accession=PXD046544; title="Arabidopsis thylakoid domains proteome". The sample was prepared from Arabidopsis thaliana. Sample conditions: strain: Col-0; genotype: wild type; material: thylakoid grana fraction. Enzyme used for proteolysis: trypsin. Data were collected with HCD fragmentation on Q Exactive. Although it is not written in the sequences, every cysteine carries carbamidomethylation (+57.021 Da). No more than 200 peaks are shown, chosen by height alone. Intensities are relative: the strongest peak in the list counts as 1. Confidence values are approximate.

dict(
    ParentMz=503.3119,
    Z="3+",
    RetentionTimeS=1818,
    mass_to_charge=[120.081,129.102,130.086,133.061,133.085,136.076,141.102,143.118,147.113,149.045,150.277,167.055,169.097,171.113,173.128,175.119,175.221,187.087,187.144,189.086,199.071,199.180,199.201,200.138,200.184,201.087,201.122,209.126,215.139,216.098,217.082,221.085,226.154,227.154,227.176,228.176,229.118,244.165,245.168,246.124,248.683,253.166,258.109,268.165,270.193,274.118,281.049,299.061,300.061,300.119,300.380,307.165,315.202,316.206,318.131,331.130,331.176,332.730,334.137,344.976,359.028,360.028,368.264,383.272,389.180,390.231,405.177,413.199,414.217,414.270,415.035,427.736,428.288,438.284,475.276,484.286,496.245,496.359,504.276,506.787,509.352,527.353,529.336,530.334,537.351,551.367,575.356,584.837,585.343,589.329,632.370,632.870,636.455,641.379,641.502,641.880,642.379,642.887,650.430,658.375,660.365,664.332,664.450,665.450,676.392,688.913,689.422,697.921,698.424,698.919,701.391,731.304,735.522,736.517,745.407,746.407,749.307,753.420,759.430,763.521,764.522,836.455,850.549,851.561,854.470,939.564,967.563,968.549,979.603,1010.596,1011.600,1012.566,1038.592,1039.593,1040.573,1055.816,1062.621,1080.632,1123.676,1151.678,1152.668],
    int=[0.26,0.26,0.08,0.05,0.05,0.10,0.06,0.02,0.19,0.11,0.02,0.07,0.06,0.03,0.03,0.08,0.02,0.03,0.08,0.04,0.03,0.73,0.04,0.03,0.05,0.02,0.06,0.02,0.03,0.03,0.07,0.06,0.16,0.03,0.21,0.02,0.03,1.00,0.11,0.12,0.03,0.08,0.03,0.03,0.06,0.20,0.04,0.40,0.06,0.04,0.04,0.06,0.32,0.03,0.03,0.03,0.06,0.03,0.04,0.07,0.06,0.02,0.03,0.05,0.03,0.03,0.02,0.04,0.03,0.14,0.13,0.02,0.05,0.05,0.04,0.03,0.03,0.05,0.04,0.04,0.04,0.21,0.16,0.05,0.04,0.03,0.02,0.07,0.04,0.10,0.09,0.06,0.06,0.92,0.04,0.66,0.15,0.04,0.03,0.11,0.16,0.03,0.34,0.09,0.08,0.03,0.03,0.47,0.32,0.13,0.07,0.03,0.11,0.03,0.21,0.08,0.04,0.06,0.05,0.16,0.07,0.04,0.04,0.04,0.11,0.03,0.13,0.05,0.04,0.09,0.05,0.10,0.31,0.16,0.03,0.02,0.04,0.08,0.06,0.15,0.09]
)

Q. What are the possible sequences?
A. LLLRPAVSETIAPK
Estimated confidence: 99%
Other candidates: -

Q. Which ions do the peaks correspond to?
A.
y1-H2O: 129.102
y1-NH3: 130.086
int PA-CO: 141.102
int AV-CO: 143.118
y1: 147.113
int PA: 169.097
int AV: 171.113
int TI-CO: 187.144
int SE-CO: 189.086
int SE-H2O: 199.071
a2: 199.180
a2 13C: 200.184
int TI: 215.139
int SE: 217.082
y2-H2O: 226.154
b2: 227.176
y2: 244.165
y2 13C: 245.168
b4(2+): 248.683
int PAV: 268.165
int LR: 270.193
int SET-H2O: 300.119
y3: 315.202
y3 13C: 316.206
int SET: 318.131
b6(2+): 332.730
y4: 428.288
int LRPA: 438.284
b4: 496.359
y10(2+): 506.787
y5: 529.336
y11(2+): 584.837
y11(2+) 13C: 585.343
y12-H2O(2+): 632.370
y12-H2O(2+) 13C: 632.870
a6: 636.455
y12(2+): 641.379
y12(2+) 13C: 641.880
y12(2+) 13C2: 642.379
y6: 658.375
b6: 664.450
b6 13C: 665.450
y13-H2O(2+): 688.913
y13(2+): 697.921
y13(2+) 13C: 698.424
a7: 735.522
y7: 745.407
y7 13C: 746.407
b7: 763.521
b7 13C: 764.522
b8: 850.549
y10: 1012.566
b10-H2O: 1062.621
b10: 1080.632